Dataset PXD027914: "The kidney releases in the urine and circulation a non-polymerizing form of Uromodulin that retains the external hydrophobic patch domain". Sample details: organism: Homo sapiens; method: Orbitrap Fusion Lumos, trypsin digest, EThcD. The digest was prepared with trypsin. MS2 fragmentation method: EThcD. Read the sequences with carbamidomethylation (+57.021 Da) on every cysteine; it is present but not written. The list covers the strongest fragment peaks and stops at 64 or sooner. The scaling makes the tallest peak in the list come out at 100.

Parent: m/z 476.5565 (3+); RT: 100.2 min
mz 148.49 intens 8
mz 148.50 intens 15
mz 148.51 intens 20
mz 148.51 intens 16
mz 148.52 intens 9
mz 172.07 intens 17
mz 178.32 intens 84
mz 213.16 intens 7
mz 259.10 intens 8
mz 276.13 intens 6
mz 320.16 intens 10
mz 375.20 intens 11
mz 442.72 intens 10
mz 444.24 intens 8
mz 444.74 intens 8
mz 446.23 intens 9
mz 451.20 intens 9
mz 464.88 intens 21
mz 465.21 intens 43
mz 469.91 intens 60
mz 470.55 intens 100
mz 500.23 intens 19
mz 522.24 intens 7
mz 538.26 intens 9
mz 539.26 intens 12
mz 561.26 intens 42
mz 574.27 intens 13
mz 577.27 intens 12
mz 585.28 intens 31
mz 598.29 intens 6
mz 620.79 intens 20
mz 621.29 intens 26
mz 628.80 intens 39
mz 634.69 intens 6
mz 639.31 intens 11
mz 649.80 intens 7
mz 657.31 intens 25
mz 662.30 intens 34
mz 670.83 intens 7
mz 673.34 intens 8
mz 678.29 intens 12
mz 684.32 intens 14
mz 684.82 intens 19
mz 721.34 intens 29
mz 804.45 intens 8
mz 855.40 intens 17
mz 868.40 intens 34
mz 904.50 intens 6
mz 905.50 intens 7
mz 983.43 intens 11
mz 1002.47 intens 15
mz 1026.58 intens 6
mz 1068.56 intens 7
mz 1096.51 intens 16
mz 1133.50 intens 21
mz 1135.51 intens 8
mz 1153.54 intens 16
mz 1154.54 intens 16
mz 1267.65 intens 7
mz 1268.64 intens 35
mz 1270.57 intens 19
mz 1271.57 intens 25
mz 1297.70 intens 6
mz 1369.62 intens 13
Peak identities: 172.07: b2, 259.10: b3, 276.13: c3, 442.72: y6^2+, 446.23: c5, 470.55: p-H2O^3+, 500.23: y7^2+, 561.26: c6, 574.27: z4, 577.27: z9^2+, 585.28: y9^2+, 620.79: z10^2+, 621.29: z10^2+ M+1, 628.80: y10^2+, 657.31: y11^2+, 721.34: z5, 855.40: c8, 868.40: z6, 983.43: z7, 1002.47: c9, 1096.51: z8, 1133.50: c10, 1153.54: z9, 1154.54: z9+H, 1270.57: c11, 1271.57: c11 M+1
Leading candidate: NGSGIDFFFMHR, probability 99%
Calculated monoisotopic mass: 1426.6452 Da
Residues the ladder does not order: none